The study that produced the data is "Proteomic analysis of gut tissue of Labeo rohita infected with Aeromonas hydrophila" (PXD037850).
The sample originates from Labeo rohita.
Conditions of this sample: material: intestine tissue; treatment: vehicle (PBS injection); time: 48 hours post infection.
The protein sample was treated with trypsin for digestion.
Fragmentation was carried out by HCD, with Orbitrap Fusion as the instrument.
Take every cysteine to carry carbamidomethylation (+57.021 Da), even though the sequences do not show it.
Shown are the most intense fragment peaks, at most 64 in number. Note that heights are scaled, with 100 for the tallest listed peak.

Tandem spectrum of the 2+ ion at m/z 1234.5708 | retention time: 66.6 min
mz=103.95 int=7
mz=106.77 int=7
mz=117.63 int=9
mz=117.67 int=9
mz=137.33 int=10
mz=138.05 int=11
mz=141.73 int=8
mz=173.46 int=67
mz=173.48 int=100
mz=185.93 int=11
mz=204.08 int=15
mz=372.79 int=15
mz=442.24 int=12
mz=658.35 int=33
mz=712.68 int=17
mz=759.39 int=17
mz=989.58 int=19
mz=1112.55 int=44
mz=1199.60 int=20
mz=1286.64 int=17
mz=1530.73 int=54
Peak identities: 658.35 y6 | 759.39 y7 | 1112.55 y10 | 1199.60 y11 | 1286.64 y12 | 1530.73 y14
Possible peptides:
#1 GVVTEECYPFSSPQQTPAEVSR (strong)
Chemical formula: C106H162N28O38S
Precursor mass error: -2.2 ppm
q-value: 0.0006
Protein: Tubulointerstitial nephritis antigen-like protein (ROHU_020718, A0A498MW04)
Neutral mass: 2467.127 Da